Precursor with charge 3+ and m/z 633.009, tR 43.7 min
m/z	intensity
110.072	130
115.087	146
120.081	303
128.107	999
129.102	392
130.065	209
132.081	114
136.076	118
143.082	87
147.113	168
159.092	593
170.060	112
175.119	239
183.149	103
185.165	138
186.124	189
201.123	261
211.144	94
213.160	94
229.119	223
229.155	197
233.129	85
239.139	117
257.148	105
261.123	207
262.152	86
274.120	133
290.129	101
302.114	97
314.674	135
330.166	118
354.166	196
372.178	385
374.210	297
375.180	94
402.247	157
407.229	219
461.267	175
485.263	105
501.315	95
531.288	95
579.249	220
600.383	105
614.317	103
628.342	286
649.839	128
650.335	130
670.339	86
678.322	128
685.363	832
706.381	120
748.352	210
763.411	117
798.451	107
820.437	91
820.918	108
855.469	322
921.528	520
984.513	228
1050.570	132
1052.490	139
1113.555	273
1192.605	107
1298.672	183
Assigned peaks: [(147.11, "y(1) +K"), (1298.67, "y(12)"), (649.84, "y(12) 2+"), (685.36, "y(13) 2+ +A"), (855.47, "b(9)"), (129.10, "y(1)-H2O"), (798.45, "y(7)-H2O"), (1192.61, "b(12)-H2O"), (120.08, "immonium F"), (650.34, "y(12) 2+ isotope")]
Putative IDs: {"VFPALAGQAPEEQGEIIK": "weak, 60%", "anything else": "weak, 40%"}
Measured neutral mass: 1896.005 Da

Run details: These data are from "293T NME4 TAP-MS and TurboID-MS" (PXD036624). The sample was prepared from Homo sapiens. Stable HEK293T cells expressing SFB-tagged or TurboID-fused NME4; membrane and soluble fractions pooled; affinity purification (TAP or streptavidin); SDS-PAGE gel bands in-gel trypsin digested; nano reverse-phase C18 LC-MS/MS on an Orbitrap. Recorded for this sample: strain: HEK293T; material: cells; treatment: bait: NME4. For digestion, trypsin was used. MS instrument: Q Exactive HF | fragmentation: HCD.